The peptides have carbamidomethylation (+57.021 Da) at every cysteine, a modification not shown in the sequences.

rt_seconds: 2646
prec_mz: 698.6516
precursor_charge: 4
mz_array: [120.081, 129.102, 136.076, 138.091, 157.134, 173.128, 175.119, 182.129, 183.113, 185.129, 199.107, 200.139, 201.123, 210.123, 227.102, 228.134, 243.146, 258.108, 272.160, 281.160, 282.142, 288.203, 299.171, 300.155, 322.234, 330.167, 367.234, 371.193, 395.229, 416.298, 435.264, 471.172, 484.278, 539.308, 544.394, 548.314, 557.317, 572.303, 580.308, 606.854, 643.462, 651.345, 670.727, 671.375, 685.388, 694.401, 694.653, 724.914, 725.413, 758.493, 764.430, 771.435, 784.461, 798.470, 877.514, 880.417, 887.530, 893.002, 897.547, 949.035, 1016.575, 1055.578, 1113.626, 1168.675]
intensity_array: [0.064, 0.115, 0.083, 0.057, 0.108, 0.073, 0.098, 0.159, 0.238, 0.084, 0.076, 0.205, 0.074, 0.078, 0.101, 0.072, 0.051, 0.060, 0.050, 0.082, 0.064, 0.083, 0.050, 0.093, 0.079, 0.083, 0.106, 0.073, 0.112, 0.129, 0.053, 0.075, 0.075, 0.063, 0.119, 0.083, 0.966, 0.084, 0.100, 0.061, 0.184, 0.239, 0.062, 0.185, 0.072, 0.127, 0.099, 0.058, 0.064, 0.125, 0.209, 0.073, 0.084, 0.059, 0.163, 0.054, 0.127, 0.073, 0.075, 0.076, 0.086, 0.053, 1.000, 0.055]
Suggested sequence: QVALADAILINKTDLVPEEDVKKLR
Confidence: confident, 99%
Formula: C124H215N33O39
Monoisotopic mass: 2790.5855 Da
Precursor error: -2.9 ppm
Share of listed intensity explained: 75%
Observed mass: 2790.577 Da
Annotated peaks: y9 (1113.626), y9++ (557.317), b7-H2O (651.345), b8-H2O (764.430), a2 (200.139), y5 (643.462), b9-H2O (877.514), y3 (416.298), parent-NH3++++ (694.401), y7 (887.530), y6 (758.493), y4 (544.394), b4-NH3 (395.229), int(AL-CO) (157.134), int(PE) (227.102), b6-H2O (580.308), parent-NH3++++ iso1 (694.653), y1 (175.119), int(LAD) (300.155), y8 (1016.575), int(AL) (185.129), y2 (288.203), y9-H2O++ (548.314), int(TDL) (330.167), b3-H2O (281.160), y5++ (322.234), b2-H2O (210.123), int(PE-CO) (199.107), y16++ (949.035), int(PEED) (471.172), y13++ (771.435), int(ALAD) (371.193), b2 (228.134), b3-NH3 (282.142), b14-H2O++ iso1 (725.413), y17+++ (670.727), y10++ (606.854), int(ADA) (258.108), b14-H2O++ (724.914), y7-H2O++ (435.264), int(NK) (243.146), b3 (299.171)

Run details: The specimen is from Homo sapiens. Proteolysis: trypsin. Fragmentation type: HCD.